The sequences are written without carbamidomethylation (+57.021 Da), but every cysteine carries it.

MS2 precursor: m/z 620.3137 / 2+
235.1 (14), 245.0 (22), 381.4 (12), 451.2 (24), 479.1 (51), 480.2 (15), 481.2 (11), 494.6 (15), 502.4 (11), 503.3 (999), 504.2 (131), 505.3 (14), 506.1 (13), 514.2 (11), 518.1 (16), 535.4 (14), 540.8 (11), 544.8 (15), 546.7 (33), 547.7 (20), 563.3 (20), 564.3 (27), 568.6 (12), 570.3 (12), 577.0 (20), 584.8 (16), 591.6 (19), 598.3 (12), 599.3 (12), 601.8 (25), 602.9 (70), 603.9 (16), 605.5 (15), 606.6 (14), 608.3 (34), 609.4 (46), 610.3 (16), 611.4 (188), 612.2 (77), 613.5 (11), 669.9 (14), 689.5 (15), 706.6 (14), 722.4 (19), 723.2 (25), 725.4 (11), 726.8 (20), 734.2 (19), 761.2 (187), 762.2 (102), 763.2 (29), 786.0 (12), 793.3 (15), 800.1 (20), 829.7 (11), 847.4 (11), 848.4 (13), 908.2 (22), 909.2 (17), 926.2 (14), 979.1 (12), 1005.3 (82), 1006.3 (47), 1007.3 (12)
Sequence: FSPFPSALMSR (0.99)
Modifications: none
Precursor mass error: +0.9 ppm
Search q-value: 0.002
Species: Ceratopteris richardii
Order taken from the database: P5-S6, A7-R11
Ion assignments:
503.3,y9(2+)
611.4,prec-H2O(2+)
761.2,y7
762.2,y7 13C
1005.3,y9
479.1,b4
1006.3,y9 13C
546.7,y10(2+)
451.2,a4
908.2,y8
245.0,y2-NH3
577.0,y5
480.2,b4 13C

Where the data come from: Sample origin: Ceratopteris richardii. The sample: run type: fraction series; material: frond extract; extract: native extract, size exclusion chromatography. The proteins had been digested by trypsin. MS/MS acquired on Orbitrap Fusion. The fragment scans are low resolution (about ±0.5 m/z).